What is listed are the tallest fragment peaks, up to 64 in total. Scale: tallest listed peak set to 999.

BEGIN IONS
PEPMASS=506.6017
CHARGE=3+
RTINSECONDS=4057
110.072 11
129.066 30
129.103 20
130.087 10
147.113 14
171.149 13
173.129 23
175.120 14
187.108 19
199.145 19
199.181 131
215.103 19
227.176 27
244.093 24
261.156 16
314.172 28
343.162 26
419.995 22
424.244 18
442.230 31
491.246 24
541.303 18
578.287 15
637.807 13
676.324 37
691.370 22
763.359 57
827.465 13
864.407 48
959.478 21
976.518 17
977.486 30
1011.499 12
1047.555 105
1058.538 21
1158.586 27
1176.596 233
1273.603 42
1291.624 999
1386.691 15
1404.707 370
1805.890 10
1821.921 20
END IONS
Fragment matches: 129.066 [b2]; 129.103 [y1-H2O]; 130.087 [y1-NH3]; 147.113 [y1]; 244.093 [b3]; 261.156 [y2]; 343.162 [b4]; 442.230 [b5]; 491.246 [y4]; 541.303 [b6]; 676.324 [y6]; 763.359 [y7]; 864.407 [y8]; 959.478 [y9-H2O]; 977.486 [y9]
Possible sequences:
- GADVVVLTSGQTENK	0.90
Chemical formula: C63H108N18O25; Monoisotopic mass: 1516.7733 Da; Intensity explained: 15%; Bonds covered: 11 of 14

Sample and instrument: Species sampled: Salmonella enterica subsp. enterica serovar Typhimurium str. 14028S. Sample conditions: strain: 14028s (NCTC 12023); genotype: wild type; material: whole cell lysate; treatment: growth temperature 20 °C; medium: LB medium. The peptides result from digestion with trypsin. The peptides were measured on Q Exactive.